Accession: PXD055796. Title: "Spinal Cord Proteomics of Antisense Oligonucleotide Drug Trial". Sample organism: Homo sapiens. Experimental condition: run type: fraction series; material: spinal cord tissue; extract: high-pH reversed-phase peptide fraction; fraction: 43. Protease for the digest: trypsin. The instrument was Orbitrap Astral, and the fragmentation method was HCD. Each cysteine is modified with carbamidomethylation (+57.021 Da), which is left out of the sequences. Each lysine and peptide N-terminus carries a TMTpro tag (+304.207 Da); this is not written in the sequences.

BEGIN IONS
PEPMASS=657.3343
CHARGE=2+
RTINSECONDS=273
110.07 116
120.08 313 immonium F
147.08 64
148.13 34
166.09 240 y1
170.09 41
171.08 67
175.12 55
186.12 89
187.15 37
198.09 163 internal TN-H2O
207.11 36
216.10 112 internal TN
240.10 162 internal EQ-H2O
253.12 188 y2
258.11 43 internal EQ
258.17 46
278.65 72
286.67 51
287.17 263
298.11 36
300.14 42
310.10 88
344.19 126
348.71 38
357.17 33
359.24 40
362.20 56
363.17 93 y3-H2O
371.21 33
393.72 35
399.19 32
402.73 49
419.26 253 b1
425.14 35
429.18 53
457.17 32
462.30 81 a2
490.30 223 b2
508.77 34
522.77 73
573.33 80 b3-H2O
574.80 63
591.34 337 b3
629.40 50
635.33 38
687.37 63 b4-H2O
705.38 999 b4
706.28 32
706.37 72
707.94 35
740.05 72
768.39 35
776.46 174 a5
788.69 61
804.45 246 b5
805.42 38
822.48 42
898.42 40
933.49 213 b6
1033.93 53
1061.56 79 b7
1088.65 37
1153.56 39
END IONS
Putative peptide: NATNVEQSF
How sure: 99%
Modifications: only the fixed ones | Formula: C50[13C]7H89N13[15N]2O20 | Theoretical neutral mass: 1312.6584 Da | Precursor error: -3.3 ppm | Share of listed intensity explained: 62% | Backbone bonds with an ion: 8 of 8 | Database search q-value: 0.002 | Organism: Homo sapiens | Measured neutral mass: 1312.654 Da | Residues the ladder does not order: none